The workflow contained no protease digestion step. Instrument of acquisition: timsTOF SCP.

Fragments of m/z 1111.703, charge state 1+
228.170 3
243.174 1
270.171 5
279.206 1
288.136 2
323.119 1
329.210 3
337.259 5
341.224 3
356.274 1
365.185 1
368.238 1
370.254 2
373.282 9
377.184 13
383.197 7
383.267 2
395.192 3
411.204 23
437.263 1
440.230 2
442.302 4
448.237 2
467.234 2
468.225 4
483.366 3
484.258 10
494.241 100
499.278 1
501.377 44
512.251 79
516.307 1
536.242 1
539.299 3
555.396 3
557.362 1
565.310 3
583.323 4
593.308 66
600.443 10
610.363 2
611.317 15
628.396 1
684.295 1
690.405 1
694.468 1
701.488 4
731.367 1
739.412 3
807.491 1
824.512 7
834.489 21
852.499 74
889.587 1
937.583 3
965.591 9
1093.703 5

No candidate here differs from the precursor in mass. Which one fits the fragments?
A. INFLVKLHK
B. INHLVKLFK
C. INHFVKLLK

C fits best. How many b and y ions match? 1 for A, 2 for B and 9 for C.

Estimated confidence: near certain, 99%
Fragment matches: {"internal VK": 228.170, "b3": 365.185, "y3": 373.282, "y4-H2O": 483.366, "a4": 484.258, "b4-H2O": 494.241, "y4": 501.377, "b4": 512.251, "a5": 583.323, "b5-H2O": 593.308, "y5": 600.443, "b5": 611.317, "b6": 739.412, "a7": 824.512, "b7-H2O": 834.489, "b7": 852.499, "a8": 937.583, "b8": 965.591, "precursor-H2O": 1093.703}